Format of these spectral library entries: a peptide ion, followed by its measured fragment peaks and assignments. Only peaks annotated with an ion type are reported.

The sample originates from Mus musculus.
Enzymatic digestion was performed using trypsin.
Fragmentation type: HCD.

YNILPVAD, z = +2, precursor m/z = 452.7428
116.0341 | 11.4% "y1-H2O"
134.0446 | 77.1% "y1"
136.0755 | 20.5% "Y immonium"
169.1333 | 27.6% "int PV-CO"
197.1281 | 24.3% "int PV"
205.0816 | 48.2% "y2"
211.1441 | 6.5% "int LP"
228.1339 | 5.8% "int NI"
268.1653 | 9.0% "int PVA"
278.1132 | 100.0% "b2"
391.1971 | 56.2% "b3"
401.2019 | 7.6% "y4"
504.2812 | 18.3% "b4"
573.3392 | 6.8% "a5"
601.3352 | 7.9% "b5"
Probability: 99%

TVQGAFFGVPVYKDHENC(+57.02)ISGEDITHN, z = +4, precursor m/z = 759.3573
101.0711 | 27.8% "Q immonium"
110.0714 | 17.3% "H immonium"
120.0810 | 39.2% "F immonium"
136.0759 | 5.2% "Y immonium"
169.1338 | 8.1% "int VP-CO"
173.1287 | 100.0% "a2"
186.0876 | 8.3% "y3++"
197.1288 | 7.1% "int VP"
201.1237 | 21.8% "b2"
239.1143 | 5.8% "int TH"
253.0936 | 4.3% "y2-NH3"
257.1248 | 10.8% "int QGA"
270.1202 | 18.6% "y2"
276.1347 | 6.6% "int GAF"
295.1446 | 4.3% "int FF"
329.1826 | 4.6% "b3"
352.1662 | 7.2% "int FFG"
371.1681 | 13.2% "y3"
484.2528 | 4.9% "y4"
599.2791 | 4.7% "y5"
709.9857 | 6.1% "y18+++"
785.3439 | 7.9% "y7"
872.3759 | 20.3% "y8"
966.4149 | 7.6% "y16++"
985.4601 | 4.3% "y9"
1055.4695 | 4.7% "y18-H2O++"
1055.9647 | 15.9% "y18-NH3++"
1064.4755 | 37.2% "y18++"
1142.5205 | 8.0% "y20++"
1216.0553 | 4.7% "y21++"
Probability: 99%

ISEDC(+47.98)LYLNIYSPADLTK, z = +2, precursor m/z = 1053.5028
129.1017 | 16.7% "y1-H2O"
136.0755 | 11.7% "Y immonium"
147.1125 | 22.9% "y1"
201.1231 | 9.3% "b2"
228.1339 | 10.5% "int LN"
248.1599 | 15.8% "y2"
284.1237 | 18.9% "int PAD"
332.1085 | 13.4% "int SED"
343.2333 | 21.8% "y3-H2O"
361.2436 | 18.1% "y3"
445.1911 | 20.8% "b4"
476.2712 | 10.2% "y4"
483.1010 | 17.7% "int SEDC(+47.98)"
504.2800 | 19.9% "int LYLN"
568.1896 | 19.8% "a5"
596.1855 | 87.4% "b5"
644.3599 | 100.0% "y6"
681.2739 | 18.9% "a6"
709.2693 | 35.1% "b6"
731.3911 | 77.4% "y7"
872.3338 | 10.1% "b7"
894.4545 | 64.6% "y8"
1007.5361 | 28.2% "y9"
1121.5802 | 59.3% "y10"
1234.6661 | 40.3% "y11"
1397.7264 | 53.6% "y12"
Probability: 90%

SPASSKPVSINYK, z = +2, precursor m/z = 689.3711
129.1027 | 100.0% "y1-H2O"
130.0868 | 18.4% "y1-NH3"
136.0762 | 35.5% "Y immonium"
147.1134 | 37.3% "y1"
157.0978 | 45.4% "a2"
169.0977 | 7.9% "int PA"
185.0928 | 44.3% "b2"
216.1350 | 13.9% "int SK"
238.1194 | 18.9% "b3-H2O"
256.1302 | 37.7% "b3"
310.1773 | 26.4% "y2"
325.1517 | 13.1% "b4-H2O"
343.1626 | 23.4% "b4"
407.1936 | 8.3% "y3-NH3"
412.1840 | 16.1% "b5-H2O"
424.2209 | 25.0% "y3"
430.1947 | 10.8% "b5"
558.2908 | 22.2% "b6"
561.8145 | 9.1% "y10++"
624.3372 | 17.3% "y5"
645.8585 | 24.5% "y12++"
680.3710 | 16.9% "precursor-H2O++"
820.4596 | 95.4% "y7"
948.5553 | 13.8% "y8"
954.5309 | 7.5% "b10"
1035.5901 | 20.8% "y9"
1068.5726 | 12.7% "b11"
1122.6196 | 32.1% "y10"
1193.6583 | 22.8% "y11"
Probability: 99%